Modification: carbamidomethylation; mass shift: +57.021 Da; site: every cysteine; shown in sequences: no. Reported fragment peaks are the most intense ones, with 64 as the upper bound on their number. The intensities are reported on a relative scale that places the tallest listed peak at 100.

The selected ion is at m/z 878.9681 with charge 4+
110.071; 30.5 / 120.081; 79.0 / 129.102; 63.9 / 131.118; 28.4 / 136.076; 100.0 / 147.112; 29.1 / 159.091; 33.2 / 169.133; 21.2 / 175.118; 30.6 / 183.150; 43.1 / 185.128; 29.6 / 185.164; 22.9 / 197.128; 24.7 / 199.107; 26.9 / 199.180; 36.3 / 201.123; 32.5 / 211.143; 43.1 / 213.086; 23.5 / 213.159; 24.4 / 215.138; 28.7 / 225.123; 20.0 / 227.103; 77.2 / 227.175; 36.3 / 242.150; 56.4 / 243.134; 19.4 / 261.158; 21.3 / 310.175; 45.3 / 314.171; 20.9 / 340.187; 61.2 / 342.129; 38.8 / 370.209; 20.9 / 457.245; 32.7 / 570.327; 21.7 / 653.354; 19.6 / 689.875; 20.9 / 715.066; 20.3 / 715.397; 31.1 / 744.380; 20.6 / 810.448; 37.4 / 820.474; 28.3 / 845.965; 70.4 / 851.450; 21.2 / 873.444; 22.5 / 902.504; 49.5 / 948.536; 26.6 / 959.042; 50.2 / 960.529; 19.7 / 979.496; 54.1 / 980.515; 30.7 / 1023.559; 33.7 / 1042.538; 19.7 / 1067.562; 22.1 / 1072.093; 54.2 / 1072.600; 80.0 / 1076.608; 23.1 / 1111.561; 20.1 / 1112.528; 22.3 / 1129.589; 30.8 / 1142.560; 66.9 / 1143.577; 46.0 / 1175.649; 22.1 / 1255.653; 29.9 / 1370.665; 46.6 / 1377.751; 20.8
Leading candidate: LQQILHDMYIDPELLAELSDVQKHILFYK
Confidence in the match: high, 99%
Alternatives: none close
Mods: none | Molecular formula: C163H254N38O46S | Calculated monoisotopic mass: 3511.8425 Da | Precursor mass error: +0.2 ppm | Matched intensity: 74% | Precursor neutral mass: 3511.843 Da
What each peak is:
y1: 147.112
y2: 310.175
y3: 457.245
y4: 570.327
y6: 820.474
y8: 1076.608
y11: 1377.751
y13^2+: 810.448
y14^2+: 845.965
y15^2+: 902.504
y16^2+: 959.042
y17^2+: 1023.559
y18^2+: 1072.093
y18^3+: 715.066
y19^2+: 1129.589
b2: 242.150
b3: 370.209
b8: 979.496
b9: 1142.560
b10: 1255.653
b11: 1370.665
y1-H2O: 129.102
b2-NH3: 225.123
int. LA: 185.128
int. PE-CO: 199.107
int. IL-CO: 199.180
int. LS: 201.123
int. DP: 213.086
int. EL-CO: 215.138
int. PE: 227.103
int. IL: 227.175
int. EL: 243.134
int. LF: 261.158
int. LAE: 314.171
int. PEL: 340.187
int. DPE: 342.129
int. PELLAE: 653.354
H immonium: 110.071
F immonium: 120.081
Y immonium: 136.076
y18^3+ M+1: 715.397
y18^2+ M+1: 1072.600

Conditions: Recorded for this sample: run type: standard. Acquired with HCD fragmentation. The sample consists of synthetic peptides.